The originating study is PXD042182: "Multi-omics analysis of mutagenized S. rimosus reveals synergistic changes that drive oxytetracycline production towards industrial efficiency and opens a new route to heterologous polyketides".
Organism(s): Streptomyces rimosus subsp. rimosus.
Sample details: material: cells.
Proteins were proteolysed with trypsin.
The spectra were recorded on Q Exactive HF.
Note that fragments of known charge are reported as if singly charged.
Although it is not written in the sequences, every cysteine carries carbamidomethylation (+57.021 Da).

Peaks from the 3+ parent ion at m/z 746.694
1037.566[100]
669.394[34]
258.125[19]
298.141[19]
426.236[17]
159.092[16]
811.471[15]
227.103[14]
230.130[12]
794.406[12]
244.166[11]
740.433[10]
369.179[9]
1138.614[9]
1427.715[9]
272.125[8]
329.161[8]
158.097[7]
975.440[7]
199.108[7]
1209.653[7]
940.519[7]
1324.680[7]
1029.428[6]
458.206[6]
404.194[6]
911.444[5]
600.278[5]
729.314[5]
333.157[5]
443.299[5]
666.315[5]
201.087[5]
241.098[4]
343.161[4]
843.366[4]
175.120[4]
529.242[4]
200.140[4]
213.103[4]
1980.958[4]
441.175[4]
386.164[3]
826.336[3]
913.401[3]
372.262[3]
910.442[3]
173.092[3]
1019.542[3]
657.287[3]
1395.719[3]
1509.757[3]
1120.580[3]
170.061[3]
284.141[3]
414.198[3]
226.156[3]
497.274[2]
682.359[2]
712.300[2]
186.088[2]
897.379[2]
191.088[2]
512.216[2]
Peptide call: WAAEAAENADATPEAAPEAKPK, probability 99%
Modified residues: none; Cleavages seen: 18 of 21; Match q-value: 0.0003; Organism: Streptomyces rimosus; Observed mass: 2237.060 Da
Peak annotations: imm(W) at 159.092 | AT internal at 173.092 | NA internal at 186.088 | TP internal at 199.108 | AK internal at 200.140 | AE internal at 201.087 | y2-H2O at 226.156 | PE internal at 227.103 | a2 at 230.130 | y2 at 244.166 | b2 at 258.125 | AAE internal at 272.125 | PEA internal at 298.141 | b3 at 329.161 | AAEA internal at 343.161 | PEAA internal at 369.179 | y3 at 372.262 | PEAK internal at 426.236 | y4 at 443.299 | b4 at 458.206 | b5 at 529.242 | b6 at 600.278 | y6 at 669.394 | y7 at 740.433 | y8 at 811.471 | b8-NH3 at 826.336 | b8 at 843.366 | b9-NH3 at 897.379 | y9 at 940.519 | b10 at 1029.428 | y10 at 1037.566 | y11 at 1138.614 | y12 at 1209.653 | y13 at 1324.680 | y14 at 1395.719 | y15 at 1509.757 | y20 at 1980.958